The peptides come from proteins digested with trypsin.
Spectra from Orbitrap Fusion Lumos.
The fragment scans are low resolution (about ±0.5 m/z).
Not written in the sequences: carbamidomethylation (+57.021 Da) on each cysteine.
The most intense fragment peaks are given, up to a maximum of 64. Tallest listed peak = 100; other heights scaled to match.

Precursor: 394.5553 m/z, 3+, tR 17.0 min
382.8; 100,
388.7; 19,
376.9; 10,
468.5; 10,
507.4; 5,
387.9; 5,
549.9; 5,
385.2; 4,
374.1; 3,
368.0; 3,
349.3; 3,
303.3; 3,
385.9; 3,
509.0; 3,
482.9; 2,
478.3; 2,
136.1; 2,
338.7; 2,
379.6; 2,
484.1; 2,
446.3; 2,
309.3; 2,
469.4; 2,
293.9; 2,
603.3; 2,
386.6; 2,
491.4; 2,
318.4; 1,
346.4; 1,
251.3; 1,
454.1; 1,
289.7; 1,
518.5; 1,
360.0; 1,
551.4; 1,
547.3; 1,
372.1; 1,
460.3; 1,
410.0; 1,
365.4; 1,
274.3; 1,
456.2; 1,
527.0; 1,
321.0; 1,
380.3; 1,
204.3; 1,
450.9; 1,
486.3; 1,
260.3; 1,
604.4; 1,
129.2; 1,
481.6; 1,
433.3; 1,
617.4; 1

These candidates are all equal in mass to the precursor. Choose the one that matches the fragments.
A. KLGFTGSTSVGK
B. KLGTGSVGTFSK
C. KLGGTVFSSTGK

A, that is, KLGFTGSTSVGK.

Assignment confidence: near certain
Ions assigned: y3 (303.3), precursor-H2O^3+ (388.7)